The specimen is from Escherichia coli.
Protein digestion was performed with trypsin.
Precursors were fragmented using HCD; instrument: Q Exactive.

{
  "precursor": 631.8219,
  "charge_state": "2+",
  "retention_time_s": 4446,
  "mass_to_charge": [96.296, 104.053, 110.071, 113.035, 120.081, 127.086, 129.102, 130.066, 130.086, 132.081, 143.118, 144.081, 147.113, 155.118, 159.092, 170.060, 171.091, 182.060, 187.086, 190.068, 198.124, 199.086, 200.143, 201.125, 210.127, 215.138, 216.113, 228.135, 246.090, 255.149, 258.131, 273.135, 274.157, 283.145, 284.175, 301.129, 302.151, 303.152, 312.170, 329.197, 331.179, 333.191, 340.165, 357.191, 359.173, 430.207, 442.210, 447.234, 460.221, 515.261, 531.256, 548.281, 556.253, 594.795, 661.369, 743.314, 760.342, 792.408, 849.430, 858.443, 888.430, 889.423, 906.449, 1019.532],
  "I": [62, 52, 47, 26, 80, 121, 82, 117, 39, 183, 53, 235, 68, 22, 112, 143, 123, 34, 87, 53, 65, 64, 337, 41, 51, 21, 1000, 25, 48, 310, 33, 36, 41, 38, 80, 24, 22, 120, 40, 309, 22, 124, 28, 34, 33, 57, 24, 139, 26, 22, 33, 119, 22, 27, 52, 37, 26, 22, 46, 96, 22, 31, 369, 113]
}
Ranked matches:
1. (+57.02)-WLGGMLTNWK, 0.70
Neutral mass: 1261.629 Da
Peak identities:
- a1+, 216.113
- y8+, 906.449
- a2+, 329.197
- y3+, 447.234
- y2+, 333.191
- y4+, 548.281
- y9+, 1019.532
- immonium W, 159.092
- y1-H2O+, 129.102
- y1+, 147.113
- y3-NH3+, 430.207
- immonium M, 104.053
- y5+, 661.369
- internal GGM, 246.090
- y7+, 849.430
- y1-NH3+, 130.086
- internal NW-CO, 273.135
- b2+, 357.191
- y4-NH3+, 531.256
- internal LGGM, 359.173
- y8-NH3+, 889.423
- internal MLTN, 460.221
- internal LGG, 228.135
- internal NW, 301.129
- y8-H2O+, 888.430
- y6+, 792.408
- internal LTNW, 515.261
- internal GML, 302.151
- internal LT, 215.138